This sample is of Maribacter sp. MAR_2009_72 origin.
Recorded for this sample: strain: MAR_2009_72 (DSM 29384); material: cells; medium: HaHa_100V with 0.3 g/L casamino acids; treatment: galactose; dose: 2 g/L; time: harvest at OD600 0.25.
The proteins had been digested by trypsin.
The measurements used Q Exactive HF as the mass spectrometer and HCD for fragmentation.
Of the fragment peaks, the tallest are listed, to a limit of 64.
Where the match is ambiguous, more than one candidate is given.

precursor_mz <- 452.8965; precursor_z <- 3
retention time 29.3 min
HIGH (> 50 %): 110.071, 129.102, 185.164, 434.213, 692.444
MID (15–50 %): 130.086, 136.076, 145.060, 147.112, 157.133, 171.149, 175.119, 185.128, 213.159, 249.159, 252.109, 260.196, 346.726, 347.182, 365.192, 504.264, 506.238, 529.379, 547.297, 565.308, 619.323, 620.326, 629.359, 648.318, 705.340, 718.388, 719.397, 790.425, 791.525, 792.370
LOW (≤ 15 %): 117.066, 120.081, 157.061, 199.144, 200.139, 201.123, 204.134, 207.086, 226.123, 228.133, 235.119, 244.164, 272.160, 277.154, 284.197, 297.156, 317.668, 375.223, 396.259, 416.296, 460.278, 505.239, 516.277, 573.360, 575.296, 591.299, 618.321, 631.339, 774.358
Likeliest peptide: HNLSISGGSEDLK
Confidence: firm, 99%
Error: -0.3 ppm
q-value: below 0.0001
Observed mass: 1355.668 Da
Order not fixed by the main ion series: H1-N2, S4-I5
Marked peaks:
129.102  y1-18
434.213  b4-18
110.071  Imm-H
705.340  y7
792.370  y8
252.109  b2
260.196  y2
648.318  y6
365.192  b3
147.112  y1
504.264  y4
547.297  b5-18
347.182  b3-18
130.086  y1-17
565.308  b5
591.299  y5
375.223  y3
317.668  b6-18^2
774.358  y8-18